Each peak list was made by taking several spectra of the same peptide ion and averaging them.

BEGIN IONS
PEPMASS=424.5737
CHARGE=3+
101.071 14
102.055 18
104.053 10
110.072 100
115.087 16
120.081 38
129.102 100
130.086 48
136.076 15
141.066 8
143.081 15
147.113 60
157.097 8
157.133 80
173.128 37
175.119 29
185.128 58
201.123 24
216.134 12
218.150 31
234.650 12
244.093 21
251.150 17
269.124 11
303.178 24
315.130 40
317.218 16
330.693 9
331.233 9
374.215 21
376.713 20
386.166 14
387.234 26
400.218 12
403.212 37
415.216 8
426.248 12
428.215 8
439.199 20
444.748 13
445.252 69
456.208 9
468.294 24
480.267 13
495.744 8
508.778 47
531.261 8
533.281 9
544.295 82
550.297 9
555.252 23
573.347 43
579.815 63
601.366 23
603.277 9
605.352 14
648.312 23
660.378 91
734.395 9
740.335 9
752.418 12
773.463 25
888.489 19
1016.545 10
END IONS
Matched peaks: 175.12 -> y1, 303.18 -> y3, 374.22 -> y4, 445.25 -> y5, 573.35 -> y6, 660.38 -> y7, 330.69 -> y7 2+, 773.46 -> y8, 387.23 -> y8 2+, 888.49 -> y9, 444.75 -> y9 2+, 480.27 -> y10 2+, 1016.55 -> y11, 508.78 -> y11 2+, 544.30 -> y12 2+, 579.82 -> y13 2+, 185.13 -> b2, 157.13 -> a2, 115.09 -> internal AA-CO, 143.08 -> internal AA, 173.13 -> internal IS-CO, 201.12 -> internal IS, 216.13 -> internal SK, 244.09 -> internal GAD, 315.13 -> internal AGAD
Sequence: IAAGADISKAAAGR, 0.99
Mods: none; Chemical formula: C53H94N18O18; Monoisotopic mass: 1270.6993 Da; Intensity explained: 51%; Bond coverage: 12 of 13; Species: Escherichia coli; Residues the ladder does not order: A12-G13

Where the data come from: The sample was prepared from Escherichia coli. Fragmentation was carried out by HCD.